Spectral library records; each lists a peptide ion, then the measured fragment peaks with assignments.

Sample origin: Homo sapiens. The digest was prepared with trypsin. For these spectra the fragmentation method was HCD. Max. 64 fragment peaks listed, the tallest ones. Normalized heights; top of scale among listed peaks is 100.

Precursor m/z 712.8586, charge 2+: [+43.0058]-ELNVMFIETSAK
120.081 9 immonium F
129.102 13 y1-H2O
130.086 5 y1-NH3
136.076 7
145.061 25 a1
147.113 11 y1
157.097 4
159.091 4
169.097 6
173.056 100 b1
175.119 5
186.124 18 int NV-CO
197.128 9
200.139 9 y2-H2O
214.118 13 int NV
215.139 13 int IE-CO
218.149 7 y2
225.123 7 int IE-H2O
226.118 4
228.134 34 int LN
229.154 10
233.165 7 int FI-CO
240.134 9
243.134 8 int IE
251.121 8 int MF-CO
258.145 4 a2
261.159 7 int FI
268.130 5 b2-H2O
270.181 4
279.116 18 int MF
282.180 7
286.139 44 b2
300.119 5
305.182 20 y3
327.203 8 int LNV
329.183 5
339.166 14
344.182 5 int IET
345.159 10 int NVM
355.159 7
357.175 11
365.218 6
371.158 4
372.188 5 a3
378.185 4 int VMF
383.157 5 b3-NH3
388.219 5 y4-H2O
390.203 7 int FIE
392.200 5 int MFI
400.182 40 b3
406.229 32 y4
499.250 25 b4
517.261 10 y5-H2O
535.272 34 y5
648.357 21 y6
777.415 5 y7-H2O
788.431 6
795.424 42 y7
901.518 5
908.464 4
926.464 52 y8
1025.535 13 y9
1139.573 8 y10
1140.593 4
Confidence: secure

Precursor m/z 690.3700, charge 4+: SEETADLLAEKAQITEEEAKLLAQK
120.081 5
126.056 16
129.103 23 y1-H2O
130.087 6 y1-NH3
136.076 7
147.113 13 y1
154.050 17
171.077 23
183.149 7
185.165 5
189.088 100 a2
213.087 7 int ET-H2O
215.141 5 int IT
217.083 85 b2
231.099 5 int ET
258.146 8 y2-NH3
284.125 6
287.069 6
346.125 18 b3
346.208 14 y3
399.151 8
459.290 6 y4
509.767 6
512.234 14
548.323 5
572.380 6 y5
605.346 22
610.314 5
630.347 5 y11²⁺
634.018 19 y17³⁺
671.715 13 y18³⁺
672.048 18 y18³⁺+i
674.849 5
685.863 6 p-H2O⁴⁺
686.362 15
686.888 8 y12²⁺
709.411 14 y19³⁺
709.734 8
742.412 8 y13-NH3²⁺
747.741 8 y20³⁺
748.084 24
771.420 34 y21³⁺
786.442 22 y14²⁺
799.430 27
800.446 6
805.113 51 y22³⁺
842.135 26
842.453 26
848.126 51 y23³⁺
850.481 15 y15²⁺
861.071 6
915.018 13 y16²⁺
934.496 5
950.349 6
950.521 42 y17²⁺
958.483 7
999.547 21
1000.527 5
1007.062 17 y18²⁺
1121.116 15 y20²⁺
1157.146 6
1158.631 7 y10
1259.685 20 y11
1831.656 5
Confidence: secure